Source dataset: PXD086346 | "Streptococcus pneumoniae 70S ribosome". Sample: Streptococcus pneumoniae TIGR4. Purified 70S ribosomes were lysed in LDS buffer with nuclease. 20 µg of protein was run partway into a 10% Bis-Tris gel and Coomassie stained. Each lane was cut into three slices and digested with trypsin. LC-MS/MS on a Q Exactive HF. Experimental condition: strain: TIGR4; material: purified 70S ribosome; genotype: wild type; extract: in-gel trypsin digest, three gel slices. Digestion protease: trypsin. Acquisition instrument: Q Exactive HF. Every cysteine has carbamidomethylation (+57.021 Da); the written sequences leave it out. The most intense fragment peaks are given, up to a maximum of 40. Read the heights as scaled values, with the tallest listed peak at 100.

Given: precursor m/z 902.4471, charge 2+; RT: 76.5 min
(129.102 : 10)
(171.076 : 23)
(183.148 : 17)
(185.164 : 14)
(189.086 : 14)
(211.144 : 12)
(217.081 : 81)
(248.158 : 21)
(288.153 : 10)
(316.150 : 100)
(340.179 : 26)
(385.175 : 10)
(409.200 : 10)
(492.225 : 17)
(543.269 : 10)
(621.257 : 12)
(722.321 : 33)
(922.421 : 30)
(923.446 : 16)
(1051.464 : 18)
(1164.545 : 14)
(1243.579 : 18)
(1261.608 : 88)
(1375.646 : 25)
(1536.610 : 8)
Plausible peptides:
#1 TDVLNPLESLTEEDTK (0.99)
Taxon: Streptococcus pneumoniae
What each peak is:
| m/z | ion |
|---|---|
| 129.102 | y1-H2O |
| 183.148 | PL-CO internal |
| 189.086 | a2 |
| 211.144 | PL internal |
| 217.081 | b2 |
| 248.158 | y2 |
| 288.153 | a3 |
| 316.150 | b3 |
| 492.225 | y4 |
| 543.269 | b5 |
| 621.257 | y5 |
| 722.321 | y6 |
| 922.421 | y8 |
| 1051.464 | y9 |
| 1164.545 | y10 |
| 1243.579 | y11-H2O |
| 1261.608 | y11 |
| 1375.646 | y12 |